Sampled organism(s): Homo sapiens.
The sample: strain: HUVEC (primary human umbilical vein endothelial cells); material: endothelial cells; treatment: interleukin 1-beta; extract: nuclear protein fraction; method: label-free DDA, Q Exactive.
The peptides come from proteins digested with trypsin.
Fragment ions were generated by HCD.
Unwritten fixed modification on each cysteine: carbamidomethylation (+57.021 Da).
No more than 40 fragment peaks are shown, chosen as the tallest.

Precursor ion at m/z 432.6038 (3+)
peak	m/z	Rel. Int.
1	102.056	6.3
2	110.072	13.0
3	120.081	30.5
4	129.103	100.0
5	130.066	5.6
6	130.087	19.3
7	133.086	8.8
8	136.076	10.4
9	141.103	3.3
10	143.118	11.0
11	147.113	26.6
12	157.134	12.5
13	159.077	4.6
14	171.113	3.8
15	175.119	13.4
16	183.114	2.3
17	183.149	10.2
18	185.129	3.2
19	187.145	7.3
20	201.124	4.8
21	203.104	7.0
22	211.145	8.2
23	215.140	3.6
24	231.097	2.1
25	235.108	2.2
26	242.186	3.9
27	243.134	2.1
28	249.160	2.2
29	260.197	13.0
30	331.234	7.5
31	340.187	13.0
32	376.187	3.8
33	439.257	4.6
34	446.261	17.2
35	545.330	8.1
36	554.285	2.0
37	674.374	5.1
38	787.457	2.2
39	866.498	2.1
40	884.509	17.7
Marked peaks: 147.113 y1, 260.197 y2, 331.234 y3, 446.261 y4, 545.330 y5, 674.374 y6, 787.457 y7, 884.509 y8, 171.113 b2, 129.103 y1-H2O, 130.087 y1-NH3, 242.186 y2-H2O, 866.498 y8-H2O, 143.118 a2, 340.187 PLE internal, 439.257 PLEV internal, 554.285 PLEVN(+0.98) internal, 102.056 immonium E
Match: LGLKPLEVN(+0.98)AIK, 99%
Modifications: deamidation on N9
Molecular formula: C60H106N14O17
Monoisotopic mass: 1294.7860 Da
Intensity explained: 62%
Protein match: U4/U6.U5 tri-snRNP-associated protein 1 (SART1, O43290)
Protein positions: 130-141
Measured neutral mass: 1294.790 Da
Order not shown by the fragments: L1-G2, L3-K4